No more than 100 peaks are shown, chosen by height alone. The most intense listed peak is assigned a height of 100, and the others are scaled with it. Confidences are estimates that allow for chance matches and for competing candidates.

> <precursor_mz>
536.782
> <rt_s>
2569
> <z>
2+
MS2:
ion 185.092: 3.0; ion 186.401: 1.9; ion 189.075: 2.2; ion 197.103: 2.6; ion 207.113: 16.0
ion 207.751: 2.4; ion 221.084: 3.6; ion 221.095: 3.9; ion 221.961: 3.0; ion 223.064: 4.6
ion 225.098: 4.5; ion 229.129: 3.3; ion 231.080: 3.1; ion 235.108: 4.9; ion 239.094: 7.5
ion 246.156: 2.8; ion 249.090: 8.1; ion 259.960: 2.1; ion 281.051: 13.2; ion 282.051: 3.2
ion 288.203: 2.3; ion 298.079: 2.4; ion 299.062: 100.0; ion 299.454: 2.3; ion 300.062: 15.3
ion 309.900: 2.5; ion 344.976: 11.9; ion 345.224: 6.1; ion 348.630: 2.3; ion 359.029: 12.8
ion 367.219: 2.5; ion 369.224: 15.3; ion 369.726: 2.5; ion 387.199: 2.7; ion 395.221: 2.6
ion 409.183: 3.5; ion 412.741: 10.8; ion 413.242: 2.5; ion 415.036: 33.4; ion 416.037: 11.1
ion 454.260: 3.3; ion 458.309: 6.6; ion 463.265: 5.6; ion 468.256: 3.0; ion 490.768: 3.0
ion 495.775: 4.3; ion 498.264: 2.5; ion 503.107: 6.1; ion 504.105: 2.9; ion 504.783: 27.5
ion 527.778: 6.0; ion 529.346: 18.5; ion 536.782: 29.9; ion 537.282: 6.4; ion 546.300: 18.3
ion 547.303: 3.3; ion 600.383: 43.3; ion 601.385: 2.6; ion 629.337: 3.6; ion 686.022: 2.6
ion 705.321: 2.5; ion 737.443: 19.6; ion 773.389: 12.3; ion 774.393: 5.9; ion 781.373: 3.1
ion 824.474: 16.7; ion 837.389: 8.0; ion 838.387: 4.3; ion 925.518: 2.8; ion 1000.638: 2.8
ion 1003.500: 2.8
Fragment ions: 185.092 [b2-CH4SO], 221.095 [a2], 229.129 [y2-NH3], 231.080 [b2-H2O], 246.156 [y2], 249.090 [b2], 345.224 [y3], 369.224 [y7++], 369.726 [y7++ isotope], 409.183 [b4-CH4SO], 412.741 [y8++], 413.242 [y8++ isotope], 454.260 [y9-H2O++], 458.309 [y4], 463.265 [y9++], 504.783 [parent-CH4SO++], 527.778 [parent-H2O++], 529.346 [y5], 536.782 [parent++], 537.282 [parent++ isotope], 600.383 [y6], 601.385 [y6 isotope], 737.443 [y7], 824.474 [y8], 925.518 [y9]
Best candidate: M(ox)TSHAALVAR - 99%
Modified residues: oxidation on M1; Chemical formula: C44H77N15O14S; Measured neutral mass: 1071.549 Da; Order taken from the database: A9-R10

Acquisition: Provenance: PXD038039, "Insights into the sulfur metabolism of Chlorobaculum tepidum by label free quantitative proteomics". Derived from Chlorobaculum tepidum TLS. The protease used was trypsin. Fragmentation by HCD.